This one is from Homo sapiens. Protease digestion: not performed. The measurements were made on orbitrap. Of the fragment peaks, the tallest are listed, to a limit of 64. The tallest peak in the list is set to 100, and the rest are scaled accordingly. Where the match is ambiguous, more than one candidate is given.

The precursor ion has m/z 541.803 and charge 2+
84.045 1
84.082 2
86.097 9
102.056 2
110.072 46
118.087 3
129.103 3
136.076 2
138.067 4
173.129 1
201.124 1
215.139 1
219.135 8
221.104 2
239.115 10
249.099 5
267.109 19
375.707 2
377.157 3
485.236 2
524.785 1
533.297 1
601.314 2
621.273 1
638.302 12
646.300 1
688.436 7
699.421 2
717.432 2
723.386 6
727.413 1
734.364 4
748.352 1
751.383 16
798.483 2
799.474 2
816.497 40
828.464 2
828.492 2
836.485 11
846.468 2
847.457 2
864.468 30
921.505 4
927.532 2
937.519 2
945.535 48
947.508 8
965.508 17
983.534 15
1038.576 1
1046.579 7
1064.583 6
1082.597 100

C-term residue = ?
The residue is valine (V).

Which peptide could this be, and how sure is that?
HEQSRIITV
Match probability: 99%

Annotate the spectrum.
118.087 = y_1 +V, 219.135 = y_2 +T, 688.436 = y_6, 816.497 = y_7 +Q, 945.535 = y_8 +E, 267.109 = b_2 +HE, 638.302 = b_5 +QSR, 751.383 = b_6 +I, 864.468 = b_7 +I, 965.508 = b_8 +T, 201.124 = y_2-H2O, 798.483 = y_7-H2O, 799.474 = y_7-NH3, 927.532 = y_8-H2O, 249.099 = b_2-H2O, 377.157 = b_3-H2O, 621.273 = b_5-NH3, 734.364 = b_6-NH3, 846.468 = b_7-H2O, 847.457 = b_7-NH3, 947.508 = b_8-H2O, 239.115 = a_2, 723.386 = a_6, 937.519 = a_8, 533.297 = parent-NH3^2+, 1082.597 = parent, 215.139 = internal-IT, 84.045 = imm E-H2O, 86.097 = imm L/I, 102.056 = imm E, 110.072 = imm H

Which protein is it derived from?
Platelet-activating factor acetylhydrolase 2, cytoplasmic (PAFAH2, Q99487), residues 301 to 309.

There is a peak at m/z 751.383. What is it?
At m/z 751.383: b_6, corresponding to the first 6 residues (HEQSRI), charge 1+.

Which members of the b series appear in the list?
b2, b5, b6, b7 and b8.

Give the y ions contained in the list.
y1, y2, y6, y7 and y8.